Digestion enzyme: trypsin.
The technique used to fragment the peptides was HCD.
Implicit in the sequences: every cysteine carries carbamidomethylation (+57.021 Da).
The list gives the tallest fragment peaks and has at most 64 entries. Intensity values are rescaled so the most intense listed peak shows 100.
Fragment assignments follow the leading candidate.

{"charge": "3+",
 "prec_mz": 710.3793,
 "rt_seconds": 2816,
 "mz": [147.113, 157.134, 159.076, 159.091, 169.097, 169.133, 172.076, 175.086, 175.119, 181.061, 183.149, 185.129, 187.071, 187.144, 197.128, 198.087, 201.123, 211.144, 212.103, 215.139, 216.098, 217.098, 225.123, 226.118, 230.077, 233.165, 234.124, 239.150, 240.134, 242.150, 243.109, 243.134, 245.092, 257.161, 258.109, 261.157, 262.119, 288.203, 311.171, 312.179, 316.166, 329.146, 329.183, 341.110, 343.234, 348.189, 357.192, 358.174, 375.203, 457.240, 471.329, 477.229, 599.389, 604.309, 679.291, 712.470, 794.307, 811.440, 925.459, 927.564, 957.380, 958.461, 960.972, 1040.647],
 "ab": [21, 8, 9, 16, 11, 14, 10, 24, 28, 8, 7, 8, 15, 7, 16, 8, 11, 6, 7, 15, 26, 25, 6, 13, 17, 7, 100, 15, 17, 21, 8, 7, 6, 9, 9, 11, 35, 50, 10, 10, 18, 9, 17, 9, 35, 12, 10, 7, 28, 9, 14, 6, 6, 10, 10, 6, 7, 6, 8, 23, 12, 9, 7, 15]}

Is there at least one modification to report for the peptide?
No, none to report.

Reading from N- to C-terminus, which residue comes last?
Lysine [K].

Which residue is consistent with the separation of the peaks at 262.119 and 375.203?
The gap amounts to 113.084; the matching residue is leucine or isoleucine (L/I) at residue mass 113.084.

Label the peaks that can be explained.
147.113 is y1, 234.124 is a2, 242.150 is int LAG, 245.092 is b2-NH3, 258.109 is int AGE, 262.119 is b2, 329.146 is int DNV, 343.234 is y3, 357.192 is b3-H2O, 358.174 is b3-NH3, 375.203 is b3, 471.329 is y4, 599.389 is y5, 712.470 is y6, 927.564 is y8, 1040.647 is y9

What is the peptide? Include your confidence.
- NFLAGEEDNVISQIQKPVK (99%)
Probable second peptide in the scan: LTNQFLQCAVYDSDESNK [z=3] - 215.139 is b2, 261.157 is y2, 329.183 is b3, 348.189 is y3, 457.240 is b4, 477.229 is y4, 604.309 is b5, 679.291 is y6, 957.380 is y8